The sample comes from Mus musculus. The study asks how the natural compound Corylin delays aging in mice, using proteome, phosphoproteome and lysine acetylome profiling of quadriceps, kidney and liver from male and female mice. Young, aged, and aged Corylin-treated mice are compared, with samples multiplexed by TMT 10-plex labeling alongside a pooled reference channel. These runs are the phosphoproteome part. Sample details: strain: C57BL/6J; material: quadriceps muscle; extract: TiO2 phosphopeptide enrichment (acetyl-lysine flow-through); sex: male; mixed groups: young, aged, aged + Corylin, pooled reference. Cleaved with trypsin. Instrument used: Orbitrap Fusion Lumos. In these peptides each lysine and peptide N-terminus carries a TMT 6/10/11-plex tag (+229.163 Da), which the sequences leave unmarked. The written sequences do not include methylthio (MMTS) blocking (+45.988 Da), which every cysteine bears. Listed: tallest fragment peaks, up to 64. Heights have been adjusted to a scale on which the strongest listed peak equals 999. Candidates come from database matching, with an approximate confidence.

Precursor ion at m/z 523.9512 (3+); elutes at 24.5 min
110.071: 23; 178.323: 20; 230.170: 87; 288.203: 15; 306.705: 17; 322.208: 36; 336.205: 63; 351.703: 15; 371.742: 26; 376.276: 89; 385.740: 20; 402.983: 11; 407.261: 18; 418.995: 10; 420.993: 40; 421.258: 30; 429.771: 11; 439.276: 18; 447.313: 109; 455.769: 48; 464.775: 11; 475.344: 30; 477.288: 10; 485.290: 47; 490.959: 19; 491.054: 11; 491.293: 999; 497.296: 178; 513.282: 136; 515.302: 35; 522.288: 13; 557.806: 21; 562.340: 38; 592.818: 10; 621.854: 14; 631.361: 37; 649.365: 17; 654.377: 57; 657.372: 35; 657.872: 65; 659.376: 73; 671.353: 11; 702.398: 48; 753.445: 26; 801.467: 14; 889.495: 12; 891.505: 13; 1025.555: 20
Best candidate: VRGEVAS(ph)DAK, 99%
Mods: phosphorylation on S7
Cleavages seen: 6 of 9
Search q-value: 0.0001
From protein: Galectin-1 (Lgals1, P16045)
Position in protein: 20-29
Organism: Mus musculus
Observed mass: 1568.832 Da
Ion assignments:
ion	m/z
y(1) +K	376.276
y(2) +A	447.313
y(3) +D	562.340
b(4) 2+	336.205
b(5) 2+ +V	385.740
b(6) 2+ +A	421.258
y(4)-H3PO4	631.361
y(5)-H3PO4	702.398
y(5)-H3PO4 2+	351.703
y(6)-H3PO4	801.467
b(4)-NH3	654.377
b(5)-NH3	753.445
b(7)-H3PO4 2+	455.769
b(8)-H3PO4	1025.555
b(8)-H3PO4 2+	513.282
precursor-H3PO4 3+	491.293
whole tag	230.170